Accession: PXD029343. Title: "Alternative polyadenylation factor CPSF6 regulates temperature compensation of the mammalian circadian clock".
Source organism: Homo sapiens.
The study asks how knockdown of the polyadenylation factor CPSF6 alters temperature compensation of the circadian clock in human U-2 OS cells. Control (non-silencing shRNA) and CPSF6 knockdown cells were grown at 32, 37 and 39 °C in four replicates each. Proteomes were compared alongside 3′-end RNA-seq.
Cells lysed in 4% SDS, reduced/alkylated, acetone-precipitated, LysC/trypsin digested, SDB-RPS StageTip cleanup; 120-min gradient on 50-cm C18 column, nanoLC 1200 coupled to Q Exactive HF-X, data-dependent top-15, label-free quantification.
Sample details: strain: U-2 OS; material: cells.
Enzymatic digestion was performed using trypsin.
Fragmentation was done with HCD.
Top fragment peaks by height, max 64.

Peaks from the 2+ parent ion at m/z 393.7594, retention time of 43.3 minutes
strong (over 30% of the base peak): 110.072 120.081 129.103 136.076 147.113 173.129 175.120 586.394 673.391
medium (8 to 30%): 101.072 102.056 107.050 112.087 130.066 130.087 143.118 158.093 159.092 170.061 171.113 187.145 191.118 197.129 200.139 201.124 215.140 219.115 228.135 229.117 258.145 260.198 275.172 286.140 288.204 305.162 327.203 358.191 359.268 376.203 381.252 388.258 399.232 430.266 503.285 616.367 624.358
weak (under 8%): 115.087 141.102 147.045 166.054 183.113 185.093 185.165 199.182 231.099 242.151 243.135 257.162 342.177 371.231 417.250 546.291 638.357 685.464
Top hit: TVVVLQK
Confidence in the match: 80%
Other candidates: other, 20%
Neutral mass: 785.504 Da
Explained peaks: 101.072 Q immonium, 129.103 y1-H2O, 130.087 y1-NH3, 147.113 y1, 173.129 a2, 183.113 b2-H2O, 201.124 b2, 257.162 y2-H2O, 258.145 y2-NH3, 275.172 y2, 371.231 y3-NH3, 381.252 b4-H2O, 388.258 y3, 586.394 y5, 685.464 y6